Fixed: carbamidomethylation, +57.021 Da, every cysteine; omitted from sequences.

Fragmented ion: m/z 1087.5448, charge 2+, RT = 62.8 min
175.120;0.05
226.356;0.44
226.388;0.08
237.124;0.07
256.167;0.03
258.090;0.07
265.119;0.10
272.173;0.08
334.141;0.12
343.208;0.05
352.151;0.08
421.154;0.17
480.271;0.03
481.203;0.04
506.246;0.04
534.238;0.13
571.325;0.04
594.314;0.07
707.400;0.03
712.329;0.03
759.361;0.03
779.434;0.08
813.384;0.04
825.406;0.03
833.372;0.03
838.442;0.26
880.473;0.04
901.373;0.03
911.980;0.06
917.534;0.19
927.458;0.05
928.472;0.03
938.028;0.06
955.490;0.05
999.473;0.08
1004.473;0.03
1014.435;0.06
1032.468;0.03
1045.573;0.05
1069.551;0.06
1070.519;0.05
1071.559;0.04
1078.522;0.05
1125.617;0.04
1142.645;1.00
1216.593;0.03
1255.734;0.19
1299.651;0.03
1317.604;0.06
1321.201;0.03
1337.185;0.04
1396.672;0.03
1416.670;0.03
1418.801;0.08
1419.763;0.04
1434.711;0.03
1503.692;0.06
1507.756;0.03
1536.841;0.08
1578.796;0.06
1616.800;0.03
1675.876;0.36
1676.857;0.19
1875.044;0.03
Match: TYSFPCYLPQPLINHAPR (very strong)
PTMs: only the fixed ones
Precursor error: -1.3 ppm
Intensity explained: 60%
Bonds covered: 13 of 17
Protein: Cyclin-dependent kinase 18 (CDK18, Q07002)
Species: Homo sapiens
Neutral mass: 2173.075 Da
Order taken from the database: T1-Y2, P5-C6, P9-Q10, P11-L12
Assignments: 175.120 y1 | 237.124 a2 | 258.090 internal-PC | 265.119 b2 | 272.173 y2 | 334.141 b3-H2O | 343.208 y3 | 352.151 b3 | 421.154 internal-PCY | 480.271 y4 | 481.203 b4-H2O | 534.238 internal-PCYL | 594.314 y5 | 707.400 y6 | 838.442 y14^2 | 911.980 y15^2 | 917.534 y8 | 955.490 y16^2 | 1014.435 b8-H2O | 1125.617 y10-NH3 | 1142.645 y10 | 1255.734 y11 | 1418.801 y12 | 1675.876 y14

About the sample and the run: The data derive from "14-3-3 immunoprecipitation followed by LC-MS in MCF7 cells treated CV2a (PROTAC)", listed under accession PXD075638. The biological source of the sample is Homo sapiens. Sample conditions: strain: MCF7; material: cells; extract: pan-14-3-3 immunoprecipitation. The proteins were cleaved with trypsin. The instrument was Orbitrap Exploris 480, and the fragmentation method was HCD.